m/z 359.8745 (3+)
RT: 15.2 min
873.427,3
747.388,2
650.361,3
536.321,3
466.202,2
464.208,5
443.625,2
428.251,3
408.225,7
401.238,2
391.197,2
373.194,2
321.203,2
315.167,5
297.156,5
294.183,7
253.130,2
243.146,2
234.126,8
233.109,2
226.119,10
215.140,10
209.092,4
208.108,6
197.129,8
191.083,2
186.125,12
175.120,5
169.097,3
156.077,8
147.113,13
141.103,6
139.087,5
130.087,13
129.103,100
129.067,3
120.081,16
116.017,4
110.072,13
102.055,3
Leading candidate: GKEINKNFK 99%
PTMs: none
Precursor mass error: +3.5 ppm
Explained intensity: 64%
Labelled peaks:
mz,ion
102.055,immonium E
120.081,immonium F
129.103,y1-H2O
130.087,y1-NH3
147.113,y1
169.097,b2-NH3
186.125,b2
294.183,y2
297.156,b3-H2O
315.167,b3
391.197,y3-NH3
408.225,y3
428.251,b4
536.321,y4
650.361,y5

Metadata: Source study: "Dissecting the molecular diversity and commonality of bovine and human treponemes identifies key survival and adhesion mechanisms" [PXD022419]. Recorded for this sample: material: cell pellet. The enzyme used for digestion was trypsin. Which instrument? Q Exactive.